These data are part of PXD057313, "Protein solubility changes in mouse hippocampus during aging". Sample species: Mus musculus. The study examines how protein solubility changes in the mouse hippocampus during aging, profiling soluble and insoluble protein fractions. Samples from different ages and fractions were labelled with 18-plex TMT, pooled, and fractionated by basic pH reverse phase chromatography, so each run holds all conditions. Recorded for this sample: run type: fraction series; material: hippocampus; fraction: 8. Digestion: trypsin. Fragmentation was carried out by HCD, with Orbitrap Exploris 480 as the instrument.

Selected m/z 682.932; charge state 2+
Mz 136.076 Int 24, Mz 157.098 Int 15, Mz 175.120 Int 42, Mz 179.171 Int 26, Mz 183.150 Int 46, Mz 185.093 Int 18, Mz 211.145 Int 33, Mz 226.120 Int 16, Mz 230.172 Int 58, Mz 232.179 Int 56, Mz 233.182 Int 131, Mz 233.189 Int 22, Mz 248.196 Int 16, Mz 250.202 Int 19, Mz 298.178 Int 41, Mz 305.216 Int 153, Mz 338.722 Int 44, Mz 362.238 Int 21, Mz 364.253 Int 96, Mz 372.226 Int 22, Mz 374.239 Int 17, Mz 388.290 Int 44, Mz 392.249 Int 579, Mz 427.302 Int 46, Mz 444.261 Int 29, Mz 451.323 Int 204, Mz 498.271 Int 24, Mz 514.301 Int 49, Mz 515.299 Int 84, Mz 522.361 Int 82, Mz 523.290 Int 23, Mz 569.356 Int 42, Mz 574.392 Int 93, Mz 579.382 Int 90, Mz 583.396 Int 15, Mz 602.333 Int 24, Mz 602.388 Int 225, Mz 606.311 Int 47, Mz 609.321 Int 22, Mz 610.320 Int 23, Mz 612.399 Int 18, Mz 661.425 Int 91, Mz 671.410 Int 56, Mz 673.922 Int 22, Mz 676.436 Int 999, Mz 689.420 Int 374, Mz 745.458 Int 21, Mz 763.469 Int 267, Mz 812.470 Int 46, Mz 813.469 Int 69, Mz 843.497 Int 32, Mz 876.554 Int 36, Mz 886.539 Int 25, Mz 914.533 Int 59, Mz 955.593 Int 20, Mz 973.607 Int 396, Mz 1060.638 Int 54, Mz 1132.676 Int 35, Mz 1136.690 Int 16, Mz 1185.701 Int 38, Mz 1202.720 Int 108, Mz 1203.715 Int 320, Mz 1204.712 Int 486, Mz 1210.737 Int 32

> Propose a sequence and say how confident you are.
(tmtpro)-SPLSPGAK(tmtpro) 0.99

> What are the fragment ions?
451.323 is y1 | 522.361 is y2 | 579.382 is y3 | 676.436 is y4 | 338.722 is y4^2 | 763.469 is y5 | 876.554 is y6 | 973.607 is y7 | 392.249 is b1 | 602.388 is b3 | 689.420 is b4 | 843.497 is b6 | 914.533 is b7 | 745.458 is y5-18 | 955.593 is y7-18 | 671.410 is b4-18 | 364.253 is a1 | 574.392 is a3 | 661.425 is a4 | 886.539 is a7 | 673.922 is parent-18^2 | 157.098 is int. SP-28 | 183.150 is int. PL-28 | 185.093 is int. SP | 211.145 is int. PL | 226.120 is int. PGA | 298.178 is int. PLS | 523.290 is int. PLSPGA | 305.216 is intact tag

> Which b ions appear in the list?
b1, b3, b4, b6 and b7.

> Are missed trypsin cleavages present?
No, none.